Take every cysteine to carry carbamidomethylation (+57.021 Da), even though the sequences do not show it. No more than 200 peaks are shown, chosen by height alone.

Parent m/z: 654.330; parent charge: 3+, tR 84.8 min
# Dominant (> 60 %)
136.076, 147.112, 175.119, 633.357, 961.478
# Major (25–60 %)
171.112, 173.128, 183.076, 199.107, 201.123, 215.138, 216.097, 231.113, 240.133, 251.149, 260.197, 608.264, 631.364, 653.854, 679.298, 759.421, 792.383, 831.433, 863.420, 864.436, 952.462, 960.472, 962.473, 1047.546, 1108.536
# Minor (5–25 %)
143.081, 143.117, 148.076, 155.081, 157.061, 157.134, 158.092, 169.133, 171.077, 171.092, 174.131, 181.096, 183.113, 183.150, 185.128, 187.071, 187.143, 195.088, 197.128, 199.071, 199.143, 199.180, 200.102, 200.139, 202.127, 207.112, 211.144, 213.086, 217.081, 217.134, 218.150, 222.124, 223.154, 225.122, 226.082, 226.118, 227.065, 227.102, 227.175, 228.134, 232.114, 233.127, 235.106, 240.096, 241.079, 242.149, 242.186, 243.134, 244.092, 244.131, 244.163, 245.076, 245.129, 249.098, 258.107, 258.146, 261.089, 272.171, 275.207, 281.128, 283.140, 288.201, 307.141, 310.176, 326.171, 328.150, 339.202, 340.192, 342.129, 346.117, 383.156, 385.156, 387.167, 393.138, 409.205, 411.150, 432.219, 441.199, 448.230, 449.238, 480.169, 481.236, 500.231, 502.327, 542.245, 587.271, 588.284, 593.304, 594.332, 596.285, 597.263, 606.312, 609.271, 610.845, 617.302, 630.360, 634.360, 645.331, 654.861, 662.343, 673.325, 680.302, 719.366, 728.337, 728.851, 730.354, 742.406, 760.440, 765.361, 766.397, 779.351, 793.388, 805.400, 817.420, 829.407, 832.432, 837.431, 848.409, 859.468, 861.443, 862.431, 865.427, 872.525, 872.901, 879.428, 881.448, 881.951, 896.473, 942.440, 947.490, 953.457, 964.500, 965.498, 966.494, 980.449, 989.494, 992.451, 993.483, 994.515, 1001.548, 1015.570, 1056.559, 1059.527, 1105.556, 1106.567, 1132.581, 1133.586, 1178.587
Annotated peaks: y1 = 147.112 | y2 = 260.197 | y6 = 759.421 | b2-NH3 = 183.076 | y5 = 631.364 | y14 2+ = 881.448 | y9 = 1132.581 | y8 = 1001.548 | b2 = 200.102 | y9 isotope = 1133.586 | b8-H2O = 942.440 | y14 2+ isotope = 881.951 | y4 = 502.327 | y2-H2O = 242.186 | b7 = 829.407
Assignment: AQKDEEKMEIQEIQ(deam)LK
Reliability: 85%
Could also be: none in contention
PTMs: deamidation on Q14
Bond coverage: 8 of 15
Protein match: Tropomyosin alpha-1 chain (Tpm1, P58771)
Taxon: Mus musculus

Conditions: This sample is of Mus musculus origin. Cleavage enzyme: trypsin. Spectrometer: Q Exactive Plus.